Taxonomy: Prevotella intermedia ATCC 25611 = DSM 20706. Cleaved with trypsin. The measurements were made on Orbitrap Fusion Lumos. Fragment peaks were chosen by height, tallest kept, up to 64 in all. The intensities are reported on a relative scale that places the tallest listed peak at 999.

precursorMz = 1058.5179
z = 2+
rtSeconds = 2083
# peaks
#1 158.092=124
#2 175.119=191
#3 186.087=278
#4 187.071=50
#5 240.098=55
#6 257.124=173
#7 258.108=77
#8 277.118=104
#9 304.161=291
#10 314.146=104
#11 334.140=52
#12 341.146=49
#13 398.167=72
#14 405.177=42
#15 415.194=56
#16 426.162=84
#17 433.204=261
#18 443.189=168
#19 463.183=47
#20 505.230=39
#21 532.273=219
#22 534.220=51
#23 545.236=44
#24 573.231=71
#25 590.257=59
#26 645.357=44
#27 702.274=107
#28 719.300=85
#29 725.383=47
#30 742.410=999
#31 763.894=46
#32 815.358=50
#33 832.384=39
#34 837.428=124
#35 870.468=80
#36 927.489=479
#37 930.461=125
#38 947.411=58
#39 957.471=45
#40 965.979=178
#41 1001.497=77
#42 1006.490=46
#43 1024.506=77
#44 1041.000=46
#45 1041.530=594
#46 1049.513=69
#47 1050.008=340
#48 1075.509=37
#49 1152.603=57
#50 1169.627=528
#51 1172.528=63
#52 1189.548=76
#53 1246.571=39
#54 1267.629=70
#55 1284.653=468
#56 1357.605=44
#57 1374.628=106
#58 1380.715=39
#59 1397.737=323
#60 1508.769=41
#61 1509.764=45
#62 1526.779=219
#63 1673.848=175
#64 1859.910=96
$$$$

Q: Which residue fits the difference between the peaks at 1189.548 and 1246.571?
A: The peaks are 57.023 apart, matching glycine (G) with residue mass 57.021.

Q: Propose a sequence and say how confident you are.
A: NAAGEFELDKNGQPIVEER
Confidence: 99%

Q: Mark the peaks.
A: y1 = 175.119 | y2 = 304.161 | y3 = 433.204 | y4 = 532.273 | y5 = 645.357 | y6 = 742.410 | y7 = 870.468 | y8 = 927.489 | y9 = 1041.530 | y10 = 1169.627 | y11 = 1284.653 | y12 = 1397.737 | y13 = 1526.779 | y13++ = 763.894 | y14 = 1673.848 | y14++ = 837.428 | y16 = 1859.910 | y16++ = 930.461 | y17++ = 965.979 | y18++ = 1001.497 | b2 = 186.087 | b3 = 257.124 | b4 = 314.146 | b5 = 443.189 | b6 = 590.257 | b7 = 719.300 | b8 = 832.384 | b9 = 947.411 | b10 = 1075.509 | b11 = 1189.548 | b12 = 1246.571 | b13 = 1374.628 | y3-H2O = 415.194 | y6-NH3 = 725.383 | y9-NH3 = 1024.506 | y10-NH3 = 1152.603 | y11-NH3 = 1267.629 | y12-NH3 = 1380.715 | y13-H2O = 1508.769 | y13-NH3 = 1509.764 | y17-NH3++ = 957.471 | b3-NH3 = 240.098 | b5-NH3 = 426.162 | b6-NH3 = 573.231 | b7-NH3 = 702.274 | b8-NH3 = 815.358 | b11-NH3 = 1172.528 | b13-NH3 = 1357.605 | a2 = 158.092 | precursor-H2O++ = 1049.513 | precursor-NH3++ = 1050.008 | GE internal = 187.071 | AGE internal = 258.108 | EF internal = 277.118 | GEF internal = 334.140 | AGEF internal = 405.177 | GEFE internal = 463.183 | FELD internal = 505.230

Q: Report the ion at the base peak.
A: What appears at m/z 742.410 is y6, namely the last 6 residues (PIVEER), charge 1+.

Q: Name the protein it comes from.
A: SusC/RagA family protein (CTM46_02920, A0A2D3LIW4), residues 884 to 902; it is shared, with other genes numbering 6.

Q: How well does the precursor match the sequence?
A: The mass error is -1.0 ppm, as the calculated m/z is 1058.5189.